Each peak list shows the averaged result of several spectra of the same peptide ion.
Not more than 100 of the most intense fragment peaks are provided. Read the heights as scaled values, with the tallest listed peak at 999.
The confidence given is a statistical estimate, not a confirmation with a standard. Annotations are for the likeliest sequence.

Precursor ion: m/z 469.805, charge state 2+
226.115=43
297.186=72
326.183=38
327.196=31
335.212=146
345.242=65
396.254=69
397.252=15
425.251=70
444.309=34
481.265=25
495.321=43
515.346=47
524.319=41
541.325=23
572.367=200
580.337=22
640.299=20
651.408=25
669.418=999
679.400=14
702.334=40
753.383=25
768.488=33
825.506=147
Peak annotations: 669.418 -> y7; 572.367 -> y6; 825.506 -> y9; 335.212 -> y7²⁺; 345.242 -> y3; 515.346 -> y5; 226.115 -> internal-PGA; 444.309 -> y4; 768.488 -> y8; 327.196 -> internal-GAVV
Best candidate: LGVPGAVVVK, 0.99
Elemental formula: C44H79N11O11 | Matched intensity: 76%

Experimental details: Sample: Zea mays. MS2 fragmentation method: CID.